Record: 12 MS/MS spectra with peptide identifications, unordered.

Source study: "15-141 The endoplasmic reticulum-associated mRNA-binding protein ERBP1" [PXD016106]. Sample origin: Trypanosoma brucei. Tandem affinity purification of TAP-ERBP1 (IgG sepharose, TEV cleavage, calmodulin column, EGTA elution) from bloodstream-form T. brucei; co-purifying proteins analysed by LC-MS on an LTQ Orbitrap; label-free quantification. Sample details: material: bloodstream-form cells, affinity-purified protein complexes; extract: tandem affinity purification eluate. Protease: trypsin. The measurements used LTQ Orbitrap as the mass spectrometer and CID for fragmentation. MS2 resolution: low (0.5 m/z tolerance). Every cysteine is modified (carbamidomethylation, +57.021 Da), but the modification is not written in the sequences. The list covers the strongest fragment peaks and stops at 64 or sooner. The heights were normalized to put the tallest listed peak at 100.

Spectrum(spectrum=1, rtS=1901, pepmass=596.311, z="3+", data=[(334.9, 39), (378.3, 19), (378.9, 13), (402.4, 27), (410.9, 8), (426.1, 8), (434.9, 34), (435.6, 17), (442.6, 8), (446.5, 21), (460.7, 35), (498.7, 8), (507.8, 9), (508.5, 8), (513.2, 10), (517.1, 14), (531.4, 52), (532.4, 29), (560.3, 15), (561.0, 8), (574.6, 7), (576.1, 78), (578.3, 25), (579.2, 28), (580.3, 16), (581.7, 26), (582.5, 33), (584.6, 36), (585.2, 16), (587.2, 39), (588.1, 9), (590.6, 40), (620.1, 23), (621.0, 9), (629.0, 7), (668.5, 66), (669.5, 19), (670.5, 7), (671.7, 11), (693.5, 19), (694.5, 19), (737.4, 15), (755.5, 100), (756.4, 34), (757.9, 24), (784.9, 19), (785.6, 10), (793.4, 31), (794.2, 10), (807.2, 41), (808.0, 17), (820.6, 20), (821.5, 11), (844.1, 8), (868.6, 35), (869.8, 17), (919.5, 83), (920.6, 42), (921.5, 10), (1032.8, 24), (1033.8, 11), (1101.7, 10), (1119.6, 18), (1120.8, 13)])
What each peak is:
402.4	y3 +QVR
531.4	y4 +E
668.5	y5 +H
334.9	y5++
755.5	y6 +S
378.3	y6++
868.6	y7 +L
434.9	y7++
513.2	y9++ +GV
671.7	y12++ +PYG
793.4	y14++ +SR
446.5	b4
820.6	b8
410.9	b8++
919.5	b9 +V
460.7	b9++
1032.8	b10 +L
517.1	b10++
1119.6	b11 +S
629.0	b12++ +H
693.5	b13++ +E
807.2	b15++ +QV
1101.7	b11-H2O
620.1	b12-H2O++
590.6	precursor-H2O+++
669.5	y5 13C
756.4	y6 13C
821.5	b8 13C
869.8	y7 13C
920.6	b9 13C
1033.8	b10 13C
1120.8	b11 13C
Rank 1: TTSRPYGGVLSHEQVR (prob. 99%)
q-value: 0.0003

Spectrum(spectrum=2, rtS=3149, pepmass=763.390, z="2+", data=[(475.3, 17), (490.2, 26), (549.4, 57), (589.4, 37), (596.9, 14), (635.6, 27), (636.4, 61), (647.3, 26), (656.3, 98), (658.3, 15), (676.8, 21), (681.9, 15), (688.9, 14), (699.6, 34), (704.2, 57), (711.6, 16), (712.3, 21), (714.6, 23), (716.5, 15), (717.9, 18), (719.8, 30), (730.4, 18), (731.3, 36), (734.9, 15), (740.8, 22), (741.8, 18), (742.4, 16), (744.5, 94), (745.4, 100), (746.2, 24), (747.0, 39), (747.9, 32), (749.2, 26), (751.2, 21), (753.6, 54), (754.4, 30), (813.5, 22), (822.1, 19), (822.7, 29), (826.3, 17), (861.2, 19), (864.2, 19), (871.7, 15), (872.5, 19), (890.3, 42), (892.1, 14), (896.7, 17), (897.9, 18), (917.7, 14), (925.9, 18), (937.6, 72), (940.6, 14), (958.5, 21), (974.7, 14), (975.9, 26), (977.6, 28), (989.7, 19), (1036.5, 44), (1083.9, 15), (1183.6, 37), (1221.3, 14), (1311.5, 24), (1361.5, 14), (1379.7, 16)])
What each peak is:
549.4	y5
636.4	y6 +S
937.6	y8 +DW
1036.5	y9 +V
1183.6	y10 +F
1311.5	y11 +Q
656.3	y11++
490.2	b4
589.4	b5 +V
704.2	b6 +D
890.3	b7 +W
977.6	b8 +S
1379.7	b12
872.5	b7-H2O
Rank 1: TIQFVDWSPTGFK (prob. 99%)
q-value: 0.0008
Source protein: Tubulin alpha chain (TB927.1.2340, Q4GYY5)
Protein positions: 340-352

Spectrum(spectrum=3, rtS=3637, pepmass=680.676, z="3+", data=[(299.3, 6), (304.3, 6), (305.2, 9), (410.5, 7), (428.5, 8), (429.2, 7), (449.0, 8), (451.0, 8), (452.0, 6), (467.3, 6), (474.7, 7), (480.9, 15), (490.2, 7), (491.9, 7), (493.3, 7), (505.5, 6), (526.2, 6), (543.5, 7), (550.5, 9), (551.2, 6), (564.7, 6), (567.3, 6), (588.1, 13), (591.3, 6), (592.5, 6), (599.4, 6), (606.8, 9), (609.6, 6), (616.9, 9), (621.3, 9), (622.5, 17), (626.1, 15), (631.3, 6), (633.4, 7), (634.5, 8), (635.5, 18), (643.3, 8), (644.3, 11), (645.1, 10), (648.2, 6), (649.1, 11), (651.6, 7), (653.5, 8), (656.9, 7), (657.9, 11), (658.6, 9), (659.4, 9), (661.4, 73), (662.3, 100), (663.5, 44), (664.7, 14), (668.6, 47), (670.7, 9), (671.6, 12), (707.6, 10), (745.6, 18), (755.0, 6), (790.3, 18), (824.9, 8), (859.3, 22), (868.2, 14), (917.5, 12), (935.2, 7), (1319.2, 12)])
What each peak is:
305.2	y3 +TGK
493.3	y5 +TS
622.5	y6 +E
626.1	y12++
707.6	y13++ +Y
790.3	b7
653.5	b12++
824.9	b15++ +LET
755.0	y14-H2O++
644.3	b12-H2O++
859.3	b8-H2O or b16-H2O++
Rank 1: AVDDILYSIEEGLETSTGK (prob. 90%)
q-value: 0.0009
Source protein: Uncharacterized protein (Tb10.61.3130, Q388M0)
Protein positions: 79-97

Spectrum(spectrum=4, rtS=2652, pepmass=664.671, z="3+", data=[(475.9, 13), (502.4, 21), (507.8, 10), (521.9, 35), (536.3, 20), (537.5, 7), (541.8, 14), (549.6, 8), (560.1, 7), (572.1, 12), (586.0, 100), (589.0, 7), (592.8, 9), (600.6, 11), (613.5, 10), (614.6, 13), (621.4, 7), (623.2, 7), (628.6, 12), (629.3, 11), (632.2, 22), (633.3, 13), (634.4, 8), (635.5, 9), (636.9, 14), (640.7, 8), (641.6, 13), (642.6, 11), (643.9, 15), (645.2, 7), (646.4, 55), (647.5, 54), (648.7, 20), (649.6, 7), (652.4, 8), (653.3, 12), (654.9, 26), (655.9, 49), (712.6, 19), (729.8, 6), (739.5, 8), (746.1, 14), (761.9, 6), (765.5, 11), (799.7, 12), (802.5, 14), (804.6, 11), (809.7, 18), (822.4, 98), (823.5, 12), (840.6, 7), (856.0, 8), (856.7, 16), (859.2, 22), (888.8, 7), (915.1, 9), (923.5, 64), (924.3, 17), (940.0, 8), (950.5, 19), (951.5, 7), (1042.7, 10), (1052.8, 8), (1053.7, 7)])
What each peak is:
536.3	y4
765.5	y6 +DN
822.4	y7 +G
950.5	y8 +Q
475.9	y8++
746.1	y13++
502.4	b4
712.6	b6 +PI
799.7	b7 +S
856.7	b8 +G
1042.7	b9 +W
521.9	b9++
586.0	b10++ +Q
614.6	b11++ +G
802.5	b14++ +DNM(ox)
859.2	b15++ +I
923.5	b16++ +E
537.5	y4 13C
823.5	y7 13C
951.5	y8 13C
Rank 1: VRFVPISGWQGDNM(ox)IEK (prob. 99%)
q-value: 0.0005

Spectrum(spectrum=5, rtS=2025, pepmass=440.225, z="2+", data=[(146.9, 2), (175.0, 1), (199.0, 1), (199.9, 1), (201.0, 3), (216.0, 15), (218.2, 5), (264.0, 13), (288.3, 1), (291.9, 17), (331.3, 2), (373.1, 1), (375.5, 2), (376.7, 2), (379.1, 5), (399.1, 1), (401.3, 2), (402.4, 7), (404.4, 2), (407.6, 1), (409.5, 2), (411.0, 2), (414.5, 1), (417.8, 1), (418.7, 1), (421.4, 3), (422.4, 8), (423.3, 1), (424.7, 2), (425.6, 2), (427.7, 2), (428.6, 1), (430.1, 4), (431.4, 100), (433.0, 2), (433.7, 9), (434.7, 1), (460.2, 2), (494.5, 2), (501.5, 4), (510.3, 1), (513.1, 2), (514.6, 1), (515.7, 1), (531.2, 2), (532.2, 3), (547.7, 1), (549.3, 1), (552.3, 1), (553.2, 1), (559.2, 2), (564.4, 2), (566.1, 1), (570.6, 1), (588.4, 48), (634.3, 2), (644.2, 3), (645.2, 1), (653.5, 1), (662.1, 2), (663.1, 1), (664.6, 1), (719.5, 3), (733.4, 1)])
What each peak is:
218.2	y2 +AK
331.3	y3 +I
402.4	y4 +A
501.5	y5 +V
588.4	y6 +S
719.5	y7 +M
291.9	b2 +CM
379.1	b3 +S
460.2	b4-H2O
644.2	b6-H2O
264.0	a2
431.4	precursor-H2O++
645.2	b6-H2O 13C
Rank 1: CMSVAIAK (prob. 99%)
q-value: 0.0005
Source protein: Glycerol kinase, glycosomal (GK, Q9NJP9)
Protein positions: 57-64

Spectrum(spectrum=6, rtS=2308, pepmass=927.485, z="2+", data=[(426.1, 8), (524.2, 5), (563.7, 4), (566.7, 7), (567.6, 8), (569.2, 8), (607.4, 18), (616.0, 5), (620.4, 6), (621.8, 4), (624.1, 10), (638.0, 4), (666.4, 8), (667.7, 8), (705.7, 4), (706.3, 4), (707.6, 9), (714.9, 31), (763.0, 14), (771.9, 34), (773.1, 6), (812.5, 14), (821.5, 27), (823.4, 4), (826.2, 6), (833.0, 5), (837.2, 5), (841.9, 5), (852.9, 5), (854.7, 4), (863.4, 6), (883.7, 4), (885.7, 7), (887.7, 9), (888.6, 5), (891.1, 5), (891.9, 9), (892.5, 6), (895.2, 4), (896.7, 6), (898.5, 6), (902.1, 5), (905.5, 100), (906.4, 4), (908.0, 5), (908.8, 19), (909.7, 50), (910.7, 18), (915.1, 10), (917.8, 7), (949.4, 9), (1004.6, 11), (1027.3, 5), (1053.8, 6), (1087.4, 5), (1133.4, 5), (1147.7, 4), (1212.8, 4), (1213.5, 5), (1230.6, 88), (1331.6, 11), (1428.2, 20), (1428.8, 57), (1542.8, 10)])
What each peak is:
620.4	y6
707.6	y7 +S
905.5	y9 +PT
1004.6	y10 +V
1230.6	y12 +PE
616.0	y12++
1331.6	y13 +T
666.4	y13++
1428.8	y14 +P
714.9	y14++
1542.8	y15 +N
771.9	y15++
821.5	y16++ +V
426.1	b4
624.1	b6 +PT
949.4	b9 +PEV
1147.7	b11 +PT
763.0	y15-H2O++
812.5	y16-H2O++
607.4	b6-NH3
906.4	y9 13C
Rank 1: LVVNPTPEVPTSGNSNTK (prob. 99%)
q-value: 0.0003
Source protein: Glycosylphosphatidylinositol (GPI) anchor, putative (Tb04.29M18.520, Q583K1)
Protein positions: 410-427

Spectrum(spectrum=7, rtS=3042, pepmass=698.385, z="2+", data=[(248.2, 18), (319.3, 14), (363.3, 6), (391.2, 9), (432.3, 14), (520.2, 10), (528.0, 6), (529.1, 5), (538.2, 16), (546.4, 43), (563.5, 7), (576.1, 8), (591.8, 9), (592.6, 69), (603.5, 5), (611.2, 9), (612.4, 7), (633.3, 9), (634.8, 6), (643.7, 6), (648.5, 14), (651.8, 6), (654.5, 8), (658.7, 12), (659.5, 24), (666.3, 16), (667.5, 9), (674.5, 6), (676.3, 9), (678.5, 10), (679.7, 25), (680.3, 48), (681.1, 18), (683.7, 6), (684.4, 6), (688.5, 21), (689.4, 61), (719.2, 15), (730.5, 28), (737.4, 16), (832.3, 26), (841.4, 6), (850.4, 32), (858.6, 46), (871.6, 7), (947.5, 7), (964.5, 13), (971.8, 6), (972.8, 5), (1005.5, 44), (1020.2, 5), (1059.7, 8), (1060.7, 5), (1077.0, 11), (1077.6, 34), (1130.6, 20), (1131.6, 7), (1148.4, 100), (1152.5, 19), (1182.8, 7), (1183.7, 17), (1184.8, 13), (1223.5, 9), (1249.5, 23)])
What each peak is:
248.2	y2 +TK
319.3	y3 +A
432.3	y4 +I
546.4	y5 +N
659.5	y6 +L
730.5	y7 +A
858.6	y8 +Q
1005.5	y9 +F
1152.5	y10 +F
1223.5	y11 +A
391.2	b4
538.2	b5 +F
666.3	b6 +Q
737.4	b7 +A
850.4	b8 +L
964.5	b9 +N
1077.6	b10 +I
1148.4	b11 +A
1249.5	b12 +T
841.4	y8-NH3
603.5	y11-H2O++
520.2	b5-H2O
947.5	b9-NH3
1059.7	b10-H2O
1130.6	b11-H2O
363.3	a4
689.4	precursor-H2O++
667.5	b6 13C
Rank 1: ATAFFQALNIATK (prob. 99%)
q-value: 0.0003
Source protein: 60S acidic ribosomal protein P0 (Tb11.46.0001, Q386V3)
Protein positions: 141-153

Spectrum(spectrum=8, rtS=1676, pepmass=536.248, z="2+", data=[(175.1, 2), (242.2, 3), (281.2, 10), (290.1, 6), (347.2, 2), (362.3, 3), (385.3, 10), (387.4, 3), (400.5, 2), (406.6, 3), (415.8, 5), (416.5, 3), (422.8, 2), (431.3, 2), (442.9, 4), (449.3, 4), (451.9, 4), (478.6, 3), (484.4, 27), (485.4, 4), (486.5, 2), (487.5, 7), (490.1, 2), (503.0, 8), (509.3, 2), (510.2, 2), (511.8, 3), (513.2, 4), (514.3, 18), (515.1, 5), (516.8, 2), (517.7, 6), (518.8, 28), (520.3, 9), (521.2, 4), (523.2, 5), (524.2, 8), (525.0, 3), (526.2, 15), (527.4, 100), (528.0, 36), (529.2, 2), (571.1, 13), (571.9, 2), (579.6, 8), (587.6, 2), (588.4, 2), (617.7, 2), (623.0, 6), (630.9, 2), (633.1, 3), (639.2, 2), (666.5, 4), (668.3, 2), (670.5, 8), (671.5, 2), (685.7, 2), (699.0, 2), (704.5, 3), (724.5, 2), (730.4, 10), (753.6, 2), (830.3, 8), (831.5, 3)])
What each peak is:
290.1	y2 +DR
387.4	y3 +P
484.4	y4 +P
670.5	y6 +EG
830.3	y7 +C
242.2	b2 +QL
588.4	b5 +CEG
523.2	y5-H2O
524.2	y5-NH3
385.3	b3-NH3
513.2	b4-H2O
514.3	b4-NH3
527.4	precursor-H2O++
485.4	y4 13C
671.5	y6 13C
831.5	y7 13C
Rank 1: QLCEGPPDR (prob. 99%)
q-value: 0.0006

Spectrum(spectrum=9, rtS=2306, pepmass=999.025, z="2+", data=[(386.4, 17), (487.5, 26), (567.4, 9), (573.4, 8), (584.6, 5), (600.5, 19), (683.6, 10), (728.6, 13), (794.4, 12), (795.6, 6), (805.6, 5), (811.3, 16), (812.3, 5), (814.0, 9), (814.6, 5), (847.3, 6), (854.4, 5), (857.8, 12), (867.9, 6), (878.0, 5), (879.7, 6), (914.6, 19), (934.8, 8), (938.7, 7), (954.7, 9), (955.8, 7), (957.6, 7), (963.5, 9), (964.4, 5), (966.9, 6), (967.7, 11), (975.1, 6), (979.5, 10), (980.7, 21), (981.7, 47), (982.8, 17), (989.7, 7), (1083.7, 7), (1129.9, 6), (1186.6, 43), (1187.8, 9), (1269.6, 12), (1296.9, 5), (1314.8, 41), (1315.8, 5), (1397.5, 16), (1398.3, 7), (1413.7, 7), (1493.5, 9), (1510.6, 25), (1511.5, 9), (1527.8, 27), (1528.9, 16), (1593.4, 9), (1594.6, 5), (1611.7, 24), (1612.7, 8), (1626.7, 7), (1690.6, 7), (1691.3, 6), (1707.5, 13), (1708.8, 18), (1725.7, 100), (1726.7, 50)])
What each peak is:
386.4	y3 +NPR
487.5	y4 +T
600.5	y5 +I
728.6	y6 +Q
857.8	y7 +E
914.6	y8 +G
1186.6	y11 +GQS
1314.8	y12 +Q
1413.7	y13 +V
1527.8	y14 +N
1626.7	y15 +V
814.0	y15++
1725.7	y16 +V
683.6	b7
811.3	b8 +Q
1083.7	b11 +GQS
1269.6	b13 +GE
1397.5	b14 +Q
1611.7	b16 +IT
567.4	b6-NH3
794.4	b8-NH3
979.5	b10-NH3
1510.6	b15 or y14-NH3
1708.8	b17-NH3 or y16-NH3
795.6	b8-NH3 13C
812.3	b8 13C
1187.8	y11 13C
1315.8	y12 13C
1528.9	y14 13C
1612.7	b16 13C
1726.7	y16 13C
Rank 1: ISAVVNVQGQSGEQITNPR (prob. 99%)
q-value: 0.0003
Source protein: Uncharacterized protein (Tb10.61.3130, Q388M0)
Protein positions: 222-240

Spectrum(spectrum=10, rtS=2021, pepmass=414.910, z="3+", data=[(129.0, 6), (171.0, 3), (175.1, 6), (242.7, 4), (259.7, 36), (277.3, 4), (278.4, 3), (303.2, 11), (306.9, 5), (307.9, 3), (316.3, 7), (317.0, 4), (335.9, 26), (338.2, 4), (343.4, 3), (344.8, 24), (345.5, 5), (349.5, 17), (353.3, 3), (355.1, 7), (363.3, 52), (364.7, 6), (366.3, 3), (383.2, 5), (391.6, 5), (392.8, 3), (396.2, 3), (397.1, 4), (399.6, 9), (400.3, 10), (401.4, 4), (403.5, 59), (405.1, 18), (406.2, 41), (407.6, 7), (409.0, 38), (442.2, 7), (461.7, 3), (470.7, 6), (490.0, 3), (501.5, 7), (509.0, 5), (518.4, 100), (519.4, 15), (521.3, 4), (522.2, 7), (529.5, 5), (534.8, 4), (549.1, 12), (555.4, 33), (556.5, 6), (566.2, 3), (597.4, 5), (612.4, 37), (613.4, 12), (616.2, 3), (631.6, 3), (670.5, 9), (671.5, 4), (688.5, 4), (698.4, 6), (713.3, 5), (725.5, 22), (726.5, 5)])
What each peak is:
175.1	y1 +R
303.2	y2 +Q
518.4	y4 +TN
259.7	y4++
316.3	y5++ +I
688.5	y6 +G
344.8	y6++
442.2	b4
555.4	b5 +I
612.4	b6 +G
725.5	b7 +I
363.3	b7++
400.3	y3-NH3
335.9	y6-H2O++
549.1	y10-H2O++
353.3	b3-H2O
405.1	b8-H2O++
409.0	precursor-H2O+++
519.4	y4 13C
556.5	b5 13C
613.4	b6 13C
726.5	b7 13C
Rank 1: KIEAIGITNQR (prob. 99%)
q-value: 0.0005
Source protein: Glycerol kinase, glycosomal (GK, Q9NJP9)
Protein positions: 74-84

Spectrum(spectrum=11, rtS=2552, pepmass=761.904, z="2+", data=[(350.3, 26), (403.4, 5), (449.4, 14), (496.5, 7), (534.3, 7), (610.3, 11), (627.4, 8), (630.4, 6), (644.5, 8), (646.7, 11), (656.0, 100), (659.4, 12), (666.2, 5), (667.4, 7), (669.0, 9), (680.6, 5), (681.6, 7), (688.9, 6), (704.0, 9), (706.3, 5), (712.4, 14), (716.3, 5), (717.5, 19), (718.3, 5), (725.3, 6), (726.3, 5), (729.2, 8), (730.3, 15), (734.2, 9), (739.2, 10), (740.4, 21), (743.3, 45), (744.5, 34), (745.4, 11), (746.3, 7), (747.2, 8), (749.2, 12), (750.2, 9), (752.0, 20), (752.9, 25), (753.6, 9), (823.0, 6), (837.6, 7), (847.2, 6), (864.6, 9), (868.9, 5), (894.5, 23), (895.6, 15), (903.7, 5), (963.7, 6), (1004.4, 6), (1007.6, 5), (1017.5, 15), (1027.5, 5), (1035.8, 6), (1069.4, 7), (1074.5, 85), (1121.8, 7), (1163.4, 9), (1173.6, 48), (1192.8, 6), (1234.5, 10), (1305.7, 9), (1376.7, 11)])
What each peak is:
659.4	y6
1017.5	y9 +NED
1074.5	y10 +G
1173.6	y11 +V
656.0	y12++ +H
712.4	y13++ +L
350.3	b3 +VLH
449.4	b4 +V
749.2	b7 +GNE
864.6	b8 +D
1163.4	b10 +WL
1234.5	b11 +A
1305.7	b12 +A
1376.7	b13 +A
847.2	b8-NH3
752.9	precursor-H2O++
Rank 1: VLHVGNEDWLAAAK (prob. 99%)
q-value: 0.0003
Source protein: Clathrin heavy chain (Tb10.70.0830, Q38B01)
Protein positions: 1379-1392

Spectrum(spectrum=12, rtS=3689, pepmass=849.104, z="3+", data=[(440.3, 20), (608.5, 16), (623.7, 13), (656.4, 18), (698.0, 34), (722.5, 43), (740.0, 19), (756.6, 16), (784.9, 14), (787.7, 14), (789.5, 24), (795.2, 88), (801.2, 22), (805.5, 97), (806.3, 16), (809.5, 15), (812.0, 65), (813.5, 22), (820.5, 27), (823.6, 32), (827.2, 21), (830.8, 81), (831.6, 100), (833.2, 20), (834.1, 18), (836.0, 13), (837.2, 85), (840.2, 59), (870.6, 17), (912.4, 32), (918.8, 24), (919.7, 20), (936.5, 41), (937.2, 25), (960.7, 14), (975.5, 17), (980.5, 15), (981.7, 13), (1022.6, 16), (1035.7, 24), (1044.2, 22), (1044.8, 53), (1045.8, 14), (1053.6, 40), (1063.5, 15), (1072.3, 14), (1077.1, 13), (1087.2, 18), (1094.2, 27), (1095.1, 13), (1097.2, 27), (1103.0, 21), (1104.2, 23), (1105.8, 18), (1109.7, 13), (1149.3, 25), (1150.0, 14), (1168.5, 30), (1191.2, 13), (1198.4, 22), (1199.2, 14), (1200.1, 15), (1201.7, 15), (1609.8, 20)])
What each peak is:
608.5	y6
722.5	y7 +N
823.6	y8 +T
936.5	y9 +L
1035.7	y10 +V
1053.6	y20++
440.3	b5
870.6	b9
805.5	b16++
912.4	b18++ +LT
1150.0	b23++
1200.1	b24++ +T
1044.8	y20-H2O++
960.7	b19-H2O++
1097.2	b22-H2O++
1191.2	b24-H2O++
656.4	b7 or b13++
Rank 1: GSPVVSETINDVLAQVLTNTDGSTK (prob. 90%)
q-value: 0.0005
Source protein: AP-1 complex subunit gamma (Tb04.5E12.910, Q580A4)
Protein positions: 260-284